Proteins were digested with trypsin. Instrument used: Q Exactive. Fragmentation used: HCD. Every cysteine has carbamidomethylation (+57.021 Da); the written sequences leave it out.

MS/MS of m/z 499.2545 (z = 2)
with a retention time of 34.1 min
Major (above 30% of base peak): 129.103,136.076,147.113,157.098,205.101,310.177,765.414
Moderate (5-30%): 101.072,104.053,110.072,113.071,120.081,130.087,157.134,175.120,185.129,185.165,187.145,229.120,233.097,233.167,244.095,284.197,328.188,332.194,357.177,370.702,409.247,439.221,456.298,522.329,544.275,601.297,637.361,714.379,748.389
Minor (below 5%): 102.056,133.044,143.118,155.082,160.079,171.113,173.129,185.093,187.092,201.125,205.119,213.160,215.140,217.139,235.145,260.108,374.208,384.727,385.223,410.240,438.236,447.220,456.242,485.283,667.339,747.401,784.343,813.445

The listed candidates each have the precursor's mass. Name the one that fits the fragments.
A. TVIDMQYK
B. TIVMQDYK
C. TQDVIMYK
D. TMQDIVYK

Answer: D, TMQDIVYK.

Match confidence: 99%
Assignments: [(147.113, "y(1)"), (310.177, "y(2)"), (409.247, "y(3)"), (522.329, "y(4)"), (637.361, "y(5)"), (765.414, "y(6)"), (233.097, "b(2)"), (129.103, "y(1)-18"), (130.087, "y(1)-17"), (747.401, "y(6)-18"), (748.389, "y(6)-17"), (374.208, "y(6)-18^2"), (205.101, "a(2)"), (328.188, "internal DIV"), (357.177, "internal QDI"), (101.072, "imm(Q)"), (104.053, "imm(M)"), (136.076, "imm(Y)")]